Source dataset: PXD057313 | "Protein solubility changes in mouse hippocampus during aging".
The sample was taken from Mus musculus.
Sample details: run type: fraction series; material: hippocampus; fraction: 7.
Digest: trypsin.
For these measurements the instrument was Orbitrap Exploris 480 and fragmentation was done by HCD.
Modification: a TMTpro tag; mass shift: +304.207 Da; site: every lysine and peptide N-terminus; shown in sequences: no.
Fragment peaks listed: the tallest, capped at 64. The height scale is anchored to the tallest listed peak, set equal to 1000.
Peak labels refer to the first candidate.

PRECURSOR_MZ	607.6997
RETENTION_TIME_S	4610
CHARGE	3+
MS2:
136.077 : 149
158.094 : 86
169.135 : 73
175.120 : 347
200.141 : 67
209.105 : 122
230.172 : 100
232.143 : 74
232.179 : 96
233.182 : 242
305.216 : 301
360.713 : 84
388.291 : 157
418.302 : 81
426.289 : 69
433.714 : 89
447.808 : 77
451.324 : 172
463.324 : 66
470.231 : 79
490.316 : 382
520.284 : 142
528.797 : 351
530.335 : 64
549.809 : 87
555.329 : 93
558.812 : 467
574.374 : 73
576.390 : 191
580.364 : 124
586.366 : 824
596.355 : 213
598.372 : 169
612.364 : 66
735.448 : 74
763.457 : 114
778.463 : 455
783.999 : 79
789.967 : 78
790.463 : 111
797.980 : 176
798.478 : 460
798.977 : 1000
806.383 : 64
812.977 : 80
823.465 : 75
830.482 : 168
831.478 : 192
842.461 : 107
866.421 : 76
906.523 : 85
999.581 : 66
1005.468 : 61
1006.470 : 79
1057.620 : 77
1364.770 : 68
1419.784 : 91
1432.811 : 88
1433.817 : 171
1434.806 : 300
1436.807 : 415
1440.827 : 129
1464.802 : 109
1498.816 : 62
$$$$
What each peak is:
y(1) 175.120
y(5) 598.372
y(7) 842.461
b(2)^2 426.289
b(3)^2 490.316
b(5)^2 612.364
y(1)-NH3 158.094
y(7)-CH4SO 778.463
y(8)-CH4SO 906.523
b(4)-NH3^2 530.335
parent-CH4SO^3 586.366
cleaved tag 305.216
Interpretation: NKQPM[Oxidation]PVNIR (strong)
Error: +10.1 ppm
Intensity explained: 27%
Bonds covered: 4 of 9
Protein match: Chromatin target of PRMT1 protein (Chtop, Q9CY57)
Location: 29-38
Organism: Mus musculus
Stretches of unproven order: N1-K2, P4-M5, P6-I9